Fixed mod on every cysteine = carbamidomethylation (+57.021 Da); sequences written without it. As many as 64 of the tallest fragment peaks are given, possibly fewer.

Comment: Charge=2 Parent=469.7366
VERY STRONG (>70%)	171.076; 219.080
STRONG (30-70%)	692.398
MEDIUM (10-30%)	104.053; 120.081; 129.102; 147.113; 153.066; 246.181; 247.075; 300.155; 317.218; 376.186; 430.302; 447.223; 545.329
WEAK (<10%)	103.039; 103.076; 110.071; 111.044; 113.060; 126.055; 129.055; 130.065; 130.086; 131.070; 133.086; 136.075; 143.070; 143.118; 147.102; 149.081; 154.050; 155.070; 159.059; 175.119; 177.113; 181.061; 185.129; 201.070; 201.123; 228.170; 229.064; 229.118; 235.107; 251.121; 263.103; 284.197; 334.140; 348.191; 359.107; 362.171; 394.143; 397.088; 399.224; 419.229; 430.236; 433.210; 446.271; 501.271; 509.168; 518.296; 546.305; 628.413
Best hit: DMFDIAVK (prob. 99%)
Modifications: none
Theoretical neutral mass: 937.4579 Da
Explained intensity: 68%
From protein: Tetratricopeptide repeat protein 13 (TTC13, Q8NBP0)
Residues: 564-571
Protein's organism: Homo sapiens
Measured neutral mass: 937.459 Da
Order taken from the database: D1-M2
Fragment annotation: 147.113 -> y(1) | 246.181 -> y(2) | 317.218 -> y(3) | 430.302 -> y(4) | 545.329 -> y(5) | 692.398 -> y(6) | 247.075 -> b(2) | 394.143 -> b(3) | 509.168 -> b(4) | 129.102 -> y(1)-H2O | 130.086 -> y(1)-NH3 | 228.170 -> y(2)-H2O | 229.064 -> b(2)-H2O | 219.080 -> a(2) | 185.129 -> IA internal | 201.123 -> DI-CO internal | 229.118 -> DI internal | 235.107 -> FD-CO internal | 263.103 -> FD internal | 284.197 -> IAV internal | 300.155 -> DIA internal | 376.186 -> FDI internal | 399.224 -> DIAV internal | 447.223 -> FDIA internal | 104.053 -> imm M | 120.081 -> imm F

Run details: Organism: Homo sapiens. Sample conditions: material: cultured cells incubated with human plasma; treatment: human plasma and biotin (TurboID proximity labeling); extract: streptavidin pull-down of biotinylated proteins. Protease: trypsin. Instrument: Q Exactive; fragmentation: HCD.